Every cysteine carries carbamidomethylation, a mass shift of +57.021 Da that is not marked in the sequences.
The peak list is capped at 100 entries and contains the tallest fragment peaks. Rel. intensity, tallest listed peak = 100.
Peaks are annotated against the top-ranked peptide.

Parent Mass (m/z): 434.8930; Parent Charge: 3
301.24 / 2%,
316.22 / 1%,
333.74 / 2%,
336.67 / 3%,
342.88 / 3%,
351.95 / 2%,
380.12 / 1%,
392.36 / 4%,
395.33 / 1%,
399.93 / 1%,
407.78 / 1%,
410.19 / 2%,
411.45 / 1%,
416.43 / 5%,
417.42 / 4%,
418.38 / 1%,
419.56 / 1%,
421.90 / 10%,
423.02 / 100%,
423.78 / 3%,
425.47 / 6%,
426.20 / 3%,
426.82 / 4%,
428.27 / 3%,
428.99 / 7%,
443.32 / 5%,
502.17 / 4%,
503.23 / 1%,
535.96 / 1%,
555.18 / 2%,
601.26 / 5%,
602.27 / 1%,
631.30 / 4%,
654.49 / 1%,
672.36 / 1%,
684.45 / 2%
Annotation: b(6)^2 at 336.67; b(8)-18^2 at 421.90; y(4)-17 at 426.20; y(4) at 443.32; b(4) at 502.17; b(4)+i at 503.23; b(5) at 601.26; b(5)+i at 602.27; y(6) at 631.30
Call: RSEEVASTPQAK
Reliability: strong
Alternatives: nothing close
Mods: none | Molecular formula: C53H91N17O21 | Explained intensity: 18% | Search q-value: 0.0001 | Stretches of unproven order: R1-E4, S7-T8, P9-K12

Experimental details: The specimen is from Magallana gigas. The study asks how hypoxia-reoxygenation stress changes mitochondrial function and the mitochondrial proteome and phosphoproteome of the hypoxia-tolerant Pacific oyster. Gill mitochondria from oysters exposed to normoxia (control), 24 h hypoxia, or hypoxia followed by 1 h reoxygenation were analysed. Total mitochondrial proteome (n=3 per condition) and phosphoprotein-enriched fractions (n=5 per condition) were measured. Conditions of this sample: material: gill mitochondria; extract: phosphoprotein-enriched mitochondrial proteins. Protease for the digest: trypsin. Fragment masses are of low resolution, good to about 0.5 m/z.